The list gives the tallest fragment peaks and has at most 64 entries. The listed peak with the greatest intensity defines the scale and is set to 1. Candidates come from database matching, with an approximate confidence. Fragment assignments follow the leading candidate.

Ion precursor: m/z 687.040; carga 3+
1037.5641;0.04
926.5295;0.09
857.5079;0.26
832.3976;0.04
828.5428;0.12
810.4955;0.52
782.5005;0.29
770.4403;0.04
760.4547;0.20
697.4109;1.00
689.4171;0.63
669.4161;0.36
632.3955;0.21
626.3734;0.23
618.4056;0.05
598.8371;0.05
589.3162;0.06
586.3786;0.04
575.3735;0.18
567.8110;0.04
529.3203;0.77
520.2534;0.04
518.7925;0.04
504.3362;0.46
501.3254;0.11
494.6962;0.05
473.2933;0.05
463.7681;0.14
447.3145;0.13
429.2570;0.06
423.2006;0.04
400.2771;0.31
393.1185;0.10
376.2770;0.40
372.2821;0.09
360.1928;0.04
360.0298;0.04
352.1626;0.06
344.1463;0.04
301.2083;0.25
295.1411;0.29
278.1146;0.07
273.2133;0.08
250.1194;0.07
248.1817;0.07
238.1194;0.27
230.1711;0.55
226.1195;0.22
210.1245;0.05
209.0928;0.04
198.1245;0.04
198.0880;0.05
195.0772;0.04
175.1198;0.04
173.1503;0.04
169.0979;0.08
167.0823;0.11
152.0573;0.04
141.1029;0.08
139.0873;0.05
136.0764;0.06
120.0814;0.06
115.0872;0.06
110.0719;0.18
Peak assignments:
697.4109,b5
529.3203,b3
689.4171,y6
230.1711,tag ion
810.4955,b6
504.3362,y3
376.2770,y1
669.4161,a5
400.2771,b2
782.5005,a6
857.5079,y8
301.2083,b1
626.3734,b4
226.1195,int. PQ
632.3955,y5
760.4547,y7
575.3735,y4
463.7681,y9-H3PO4 2+
447.3145,y2
501.3254,a3
393.1185,int. PQS[Phospho]
372.2821,a2
926.5295,y9-H3PO4
169.0979,int. PA
273.2133,a1
141.1029,int. PA-CO
429.2570,y8 2+
198.1245,int. PQ-CO
Top hit: [TMT6plex]-AVEPALPQS[Phospho]PAGGAGAK[TMT6plex]
Confidence: confident
Formula: C82[13C]8H150N21[15N]2O29P
Theoretical neutral mass: 2058.0917 Da
Explained intensity: 76%
Bonds covered: 14 of 16
Protein: Ribosome biogenesis protein SLX9 homolog (Slx9, P58468)
Neutral mass: 2058.098 Da
Residues whose order the peaks leave open: P7-S9

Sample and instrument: The analysed material came from Mus musculus. The sample: strain: C57BL/6J; material: pancreatic islets.